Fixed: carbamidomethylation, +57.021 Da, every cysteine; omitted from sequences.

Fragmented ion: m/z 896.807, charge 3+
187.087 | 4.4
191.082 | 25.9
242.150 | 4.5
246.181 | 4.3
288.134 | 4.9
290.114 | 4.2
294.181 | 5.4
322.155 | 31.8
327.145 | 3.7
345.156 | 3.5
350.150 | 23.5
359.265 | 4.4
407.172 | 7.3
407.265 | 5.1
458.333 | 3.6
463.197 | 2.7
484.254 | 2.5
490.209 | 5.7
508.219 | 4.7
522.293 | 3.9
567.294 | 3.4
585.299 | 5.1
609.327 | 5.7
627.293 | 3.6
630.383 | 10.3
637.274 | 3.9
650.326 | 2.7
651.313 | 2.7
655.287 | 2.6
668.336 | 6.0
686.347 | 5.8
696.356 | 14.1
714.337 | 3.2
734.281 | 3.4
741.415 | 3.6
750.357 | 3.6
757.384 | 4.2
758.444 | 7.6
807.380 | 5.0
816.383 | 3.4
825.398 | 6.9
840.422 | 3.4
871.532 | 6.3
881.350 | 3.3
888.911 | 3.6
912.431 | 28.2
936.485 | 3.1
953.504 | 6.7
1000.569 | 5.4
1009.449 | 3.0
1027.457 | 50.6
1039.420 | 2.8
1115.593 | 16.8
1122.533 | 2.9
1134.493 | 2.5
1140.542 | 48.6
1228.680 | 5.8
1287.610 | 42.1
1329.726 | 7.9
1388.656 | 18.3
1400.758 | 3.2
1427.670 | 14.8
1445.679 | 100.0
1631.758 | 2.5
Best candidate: LQQNTTPGIFSTATLDELQGDVIVK [firm, 99%]
Formula: C118H194N30O41; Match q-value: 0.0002; Protein's organism: Segatella baroniae; Precursor neutral mass: 2687.399 Da
Fragment assignments:
mz,ion
242.150,b2
246.181,y2
359.265,y3
458.333,y4
484.254,b4
567.294,b5-H2O
585.299,b5
630.383,y6
668.336,b6-H2O
686.347,b6
741.415,y7-NH3
758.444,y7
840.422,b8
871.532,y8
936.485,b9-NH3
953.504,b9
1000.569,y9
1115.593,y10
1228.680,y11
1329.726,y12
1400.758,y13

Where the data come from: The origin of the sample is Segatella baroniae B14. The sample: strain: B14; material: cells; medium: M2-B. The peptides result from digestion with trypsin. Mass spectrometer: Q Exactive HF. Fragmentation method: HCD.